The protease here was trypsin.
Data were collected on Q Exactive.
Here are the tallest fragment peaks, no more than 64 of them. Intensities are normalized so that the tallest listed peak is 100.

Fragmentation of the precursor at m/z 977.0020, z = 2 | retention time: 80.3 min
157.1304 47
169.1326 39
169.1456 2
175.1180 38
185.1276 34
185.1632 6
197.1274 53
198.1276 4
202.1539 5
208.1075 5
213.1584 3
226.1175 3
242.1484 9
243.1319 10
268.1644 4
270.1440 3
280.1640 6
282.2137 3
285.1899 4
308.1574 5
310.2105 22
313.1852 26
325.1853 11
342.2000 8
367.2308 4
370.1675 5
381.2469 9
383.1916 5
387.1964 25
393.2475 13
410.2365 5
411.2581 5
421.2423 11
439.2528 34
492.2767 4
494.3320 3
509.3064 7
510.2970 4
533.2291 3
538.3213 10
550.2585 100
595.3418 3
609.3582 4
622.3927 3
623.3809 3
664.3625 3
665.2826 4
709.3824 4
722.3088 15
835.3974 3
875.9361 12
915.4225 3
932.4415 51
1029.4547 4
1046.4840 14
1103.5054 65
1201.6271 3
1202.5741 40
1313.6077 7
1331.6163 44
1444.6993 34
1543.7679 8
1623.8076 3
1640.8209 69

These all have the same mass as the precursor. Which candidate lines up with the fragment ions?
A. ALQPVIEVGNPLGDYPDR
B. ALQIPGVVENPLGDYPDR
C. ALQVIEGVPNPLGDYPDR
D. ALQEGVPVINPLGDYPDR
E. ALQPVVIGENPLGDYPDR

ALQPVIEVGNPLGDYPDR (A).

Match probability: 0.99
Annotation:
a2: 157.1304
int PV-CO: 169.1326
y1: 175.1180
b2: 185.1276
int VI-CO: 185.1632
int PV: 197.1274
int VI: 213.1584
int QP: 226.1175
int LQ: 242.1484
int IE: 243.1319
int PLG: 268.1644
a3: 285.1899
int PVI: 310.2105
b3: 313.1852
int QPV: 325.1853
int VIE: 342.2000
y3-NH3: 370.1675
int PLGD: 383.1916
y3: 387.1964
b4: 410.2365
int PVIE: 439.2528
b5-NH3: 492.2767
b5: 509.3064
y4-NH3: 533.2291
int PVIEV: 538.3213
y4: 550.2585
int PVIEVG: 595.3418
b6: 622.3927
y5: 665.2826
y6: 722.3088
y7: 835.3974
y16-H2O²⁺: 875.9361
y8-NH3: 915.4225
y8: 932.4415
y9-NH3: 1029.4547
y9: 1046.4840
y10: 1103.5054
y11: 1202.5741
y12-H2O: 1313.6077
y12: 1331.6163
y13: 1444.6993
y14: 1543.7679
y15: 1640.8209